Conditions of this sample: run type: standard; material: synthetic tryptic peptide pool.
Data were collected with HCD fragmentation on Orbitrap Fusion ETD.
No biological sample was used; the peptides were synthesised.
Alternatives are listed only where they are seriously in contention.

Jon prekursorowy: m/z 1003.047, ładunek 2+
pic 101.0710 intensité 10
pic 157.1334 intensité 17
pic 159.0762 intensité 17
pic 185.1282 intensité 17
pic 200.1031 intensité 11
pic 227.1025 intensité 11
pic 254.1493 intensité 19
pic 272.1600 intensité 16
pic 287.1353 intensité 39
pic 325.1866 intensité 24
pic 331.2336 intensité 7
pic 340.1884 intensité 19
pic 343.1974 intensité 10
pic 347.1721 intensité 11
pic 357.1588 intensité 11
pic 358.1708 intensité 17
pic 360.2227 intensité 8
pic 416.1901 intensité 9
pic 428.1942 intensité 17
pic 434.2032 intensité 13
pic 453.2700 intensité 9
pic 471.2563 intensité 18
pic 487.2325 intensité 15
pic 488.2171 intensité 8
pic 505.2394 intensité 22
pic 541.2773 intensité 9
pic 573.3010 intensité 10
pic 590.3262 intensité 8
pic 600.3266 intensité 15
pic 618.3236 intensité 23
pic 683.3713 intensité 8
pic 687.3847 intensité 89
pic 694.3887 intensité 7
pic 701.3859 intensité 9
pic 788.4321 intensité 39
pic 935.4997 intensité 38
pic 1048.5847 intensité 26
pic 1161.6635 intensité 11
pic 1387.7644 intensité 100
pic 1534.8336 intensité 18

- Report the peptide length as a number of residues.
  18 residues in total.

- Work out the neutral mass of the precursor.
  Result 2004.079 Da; calc: (m/z − 1.00728) × 2.

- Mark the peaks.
  101.07: imm Q, 157.13: a2, 159.08: int(SA), 185.13: b2, 200.10: int(AQ), 227.10: int(PE), 254.15: b3-H2O, 272.16: b3, 287.14: int(SAQ), 325.19: b4-H2O, 331.23: y3, 340.19: int(PEL), 343.20: b4, 347.17: int(AQF), 357.16: int(PMQ), 428.19: int(PMQA), 434.20: int(SAQF), 453.27: int(PELL), 471.26: b5, 541.28: int(PMQAI), 573.30: y5-NH3, 590.33: y5, 618.32: b6, 687.38: y6, 694.39: y12^2+, 701.39: int(PELLFT), 788.43: y7, 935.50: y8, 1048.58: y9, 1161.66: y10, 1387.76: y12, 1534.83: y13

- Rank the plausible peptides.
  AISAQFPELLFTPMQAIK
Estimated probability: 99%